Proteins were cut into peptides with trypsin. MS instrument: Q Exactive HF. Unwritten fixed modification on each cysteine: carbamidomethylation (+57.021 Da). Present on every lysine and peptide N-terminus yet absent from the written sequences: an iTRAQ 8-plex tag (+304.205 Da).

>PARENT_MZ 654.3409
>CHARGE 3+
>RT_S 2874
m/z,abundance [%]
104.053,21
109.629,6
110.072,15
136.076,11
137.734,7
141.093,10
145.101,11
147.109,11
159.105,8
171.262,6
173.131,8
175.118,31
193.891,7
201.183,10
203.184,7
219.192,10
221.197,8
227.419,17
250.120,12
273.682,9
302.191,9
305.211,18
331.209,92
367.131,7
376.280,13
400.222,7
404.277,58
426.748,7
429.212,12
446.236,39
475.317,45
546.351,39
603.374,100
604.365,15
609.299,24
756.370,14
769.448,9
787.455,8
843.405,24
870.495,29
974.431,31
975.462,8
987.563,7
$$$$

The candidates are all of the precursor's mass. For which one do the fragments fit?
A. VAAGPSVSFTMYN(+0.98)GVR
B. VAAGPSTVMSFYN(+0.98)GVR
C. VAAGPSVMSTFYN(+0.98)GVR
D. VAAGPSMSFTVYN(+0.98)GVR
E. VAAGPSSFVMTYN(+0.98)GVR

Candidate B.

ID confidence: confident
What each peak is: 175.118 [y1]; 331.209 [y3]; 446.236 [y4]; 609.299 [y5]; 756.370 [y6]; 843.405 [y7]; 974.431 [y8]; 404.277 [b1]; 475.317 [b2]; 546.351 [b3]; 603.374 [b4]; 787.455 [b6]; 987.563 [b8]; 429.212 [y4-NH3]; 769.448 [b6-H2O]; 870.495 [b7-H2O]; 376.280 [a1]; 104.053 [Imm-M]; 136.076 [Imm-Y]; 305.211 [tag ion]